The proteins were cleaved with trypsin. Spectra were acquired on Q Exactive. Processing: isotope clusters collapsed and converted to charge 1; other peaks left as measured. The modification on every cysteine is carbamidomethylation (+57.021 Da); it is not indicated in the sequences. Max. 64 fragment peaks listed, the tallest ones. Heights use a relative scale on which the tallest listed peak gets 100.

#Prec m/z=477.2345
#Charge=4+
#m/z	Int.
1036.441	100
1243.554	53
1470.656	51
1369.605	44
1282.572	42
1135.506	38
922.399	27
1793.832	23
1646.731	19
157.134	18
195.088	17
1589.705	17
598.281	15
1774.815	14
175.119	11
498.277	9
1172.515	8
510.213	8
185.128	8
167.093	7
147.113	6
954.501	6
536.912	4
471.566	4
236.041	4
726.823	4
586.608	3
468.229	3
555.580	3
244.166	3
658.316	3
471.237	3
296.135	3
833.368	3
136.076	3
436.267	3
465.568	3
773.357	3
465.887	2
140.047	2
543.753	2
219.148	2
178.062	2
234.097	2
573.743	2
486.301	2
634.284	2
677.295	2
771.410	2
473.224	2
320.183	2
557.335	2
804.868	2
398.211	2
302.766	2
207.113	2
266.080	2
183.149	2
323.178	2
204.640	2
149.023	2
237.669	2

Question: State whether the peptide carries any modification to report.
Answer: No reportable modification.

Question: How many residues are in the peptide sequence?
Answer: The peptide has 16 residues.

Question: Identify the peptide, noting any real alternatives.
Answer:
1. LKGHTSFVNSCCPSRR (prob. 99%)

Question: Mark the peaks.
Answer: 167.093 is int(GH-CO), 175.119 is y1, 195.088 is int(GH), 296.135 is int(GHT), 436.267 is b4, 498.277 is y4-NH3, 510.213 is y8-NH3(2+), 555.580 is y14(3+), 598.281 is y15(3+), 658.316 is y5-NH3, 726.823 is y12-H2O(2+), 771.410 is b7, 922.399 is y7, 1036.441 is y8, 1135.506 is y9, 1282.572 is y10, 1369.605 is y11, 1470.656 is y12, 1589.705 is y13-H2O, 1646.731 is y14-H2O, 1774.815 is y15-H2O

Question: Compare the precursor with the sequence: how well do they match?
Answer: The m/z calculates to 477.2347, so the error is -0.5 ppm.

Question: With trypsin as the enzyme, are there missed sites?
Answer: n = 2; after K2 and R15.

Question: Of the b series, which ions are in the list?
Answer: b4 and b7.

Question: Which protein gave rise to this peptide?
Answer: U5 small nuclear ribonucleoprotein 40 kDa protein (NEMVEDRAFT_v1g239937, A7RQB4), residues 139 to 154.